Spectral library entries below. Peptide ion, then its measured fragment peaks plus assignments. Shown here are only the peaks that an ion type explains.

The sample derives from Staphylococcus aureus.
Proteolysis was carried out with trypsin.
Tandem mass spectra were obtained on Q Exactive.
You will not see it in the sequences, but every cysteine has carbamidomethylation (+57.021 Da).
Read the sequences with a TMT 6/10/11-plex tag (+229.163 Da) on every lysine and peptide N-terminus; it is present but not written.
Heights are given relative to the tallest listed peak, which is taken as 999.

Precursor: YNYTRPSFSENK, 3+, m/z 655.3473
<pre>
  112.0872 : 74 (imm. R-NH3)
  120.0808 : 221 (imm. F)
  136.0756 : 162 (imm. Y)
  157.0969 : 52 (internal PS-CO)
  167.0812 : 37 (internal PS-H2O)
  185.0917 : 69 (internal PS)
  230.1698 : 999 (intact tag)
  278.1130 : 36 (internal NY)
  365.2379 : 116 (a1)
  376.2751 : 217 (y1)
  393.2327 : 165 (b1)
  473.2915 : 46 (y2-NH3)
  479.2807 : 34 (a2)
  490.3180 : 293 (y2)
  507.2755 : 263 (b2)
  619.3606 : 151 (y3)
  642.3439 : 106 (a3)
  670.3382 : 243 (b3)
  706.3917 : 323 (y4)
  753.3780 : 51 (b4-H2O)
  794.8817 : 47 (b11++)
  853.4608 : 124 (y5)
  899.4924 : 61 (a5)
  927.4872 : 215 (b5)
  940.4927 : 96 (y6)
  1019.5381 : 45 (y7-H2O)
  1037.5450 : 410 (y7)
  1094.5455 : 66 (b7-NH3)
  1176.6183 : 56 (y8-NH3)
  1294.6951 : 32 (y9)
  1446.7191 : 71 (a10)
  1457.7601 : 50 (y10)
  1474.7141 : 89 (b10)
  1571.8014 : 137 (y11)
</pre>
Estimated probability: 99%

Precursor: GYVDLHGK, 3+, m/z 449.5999
<pre>
  110.0714 : 907 (imm. H)
  136.0756 : 43 (imm. Y)
  195.0877 : 22 (internal HG)
  223.1551 : 42 (internal LH-CO)
  230.1699 : 227 (intact tag)
  251.1501 : 72 (internal LH)
  259.1963 : 17 (a1)
  287.1913 : 88 (b1)
  376.2753 : 223 (y1)
  422.2595 : 81 (a2)
  433.2966 : 897 (y2)
  521.3280 : 46 (a3)
  549.3228 : 120 (b3)
  570.3552 : 524 (y3)
  664.3492 : 999 (b4)
  683.4378 : 41 (y4)
  749.4384 : 44 (a5)
  777.4335 : 113 (b5)
  798.4656 : 16 (y5)
</pre>
Estimated probability: 99%

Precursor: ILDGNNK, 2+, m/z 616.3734
<pre>
  230.1703 : 999 (intact tag)
  315.2595 : 222 (a1)
  343.2545 : 322 (b1)
  376.2760 : 198 (y1)
  428.3436 : 23 (a2)
  456.3386 : 129 (b2)
  473.2938 : 23 (y2-NH3)
  490.3194 : 76 (y2)
  571.3654 : 451 (b3)
  607.3697 : 48 (prec-H2O++)
  628.3870 : 44 (b4)
  644.3554 : 31 (y4-NH3)
  661.3832 : 487 (y4)
  714.4399 : 25 (a5)
  742.4275 : 74 (b5)
  776.4098 : 192 (y5)
  856.4716 : 52 (b6)
  889.4940 : 303 (y6)
</pre>
Estimated probability: 99%